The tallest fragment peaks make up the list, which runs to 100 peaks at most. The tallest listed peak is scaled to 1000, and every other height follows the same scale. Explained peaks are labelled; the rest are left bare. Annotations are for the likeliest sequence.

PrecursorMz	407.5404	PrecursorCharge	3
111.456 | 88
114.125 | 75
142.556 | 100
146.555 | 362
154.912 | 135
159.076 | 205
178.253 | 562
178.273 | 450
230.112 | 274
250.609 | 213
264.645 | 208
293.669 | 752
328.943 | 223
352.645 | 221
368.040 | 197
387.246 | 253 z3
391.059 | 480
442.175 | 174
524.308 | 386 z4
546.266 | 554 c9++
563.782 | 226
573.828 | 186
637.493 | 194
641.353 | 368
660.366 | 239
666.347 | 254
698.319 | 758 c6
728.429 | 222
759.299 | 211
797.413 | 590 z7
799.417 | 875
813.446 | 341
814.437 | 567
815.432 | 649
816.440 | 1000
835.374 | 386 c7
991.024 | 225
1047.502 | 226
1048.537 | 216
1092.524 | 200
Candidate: YPFTGDHKQK
Est. probability: 90%
Mods: none
Chemical formula: C56H81N15O16
Calculated mass: 1219.5986 Da
Mass error: +0.7 ppm
Backbone bonds with an ion: 4 of 9
Source protein: ATP-citrate synthase (ACLY, P53396)
Residues: 531-540
Species: Homo sapiens
Precursor neutral mass: 1219.599 Da
Residues whose order the peaks leave open: Y1-F3, T4-D6, K8-Q9

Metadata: Source organism: Homo sapiens. The sample: clinical group: acute myeloid leukemia; extract: HLA-bound peptides (immunoprecipitation). No digest: the peptides were measured without adding a protease. The spectra were recorded with EThcD fragmentation.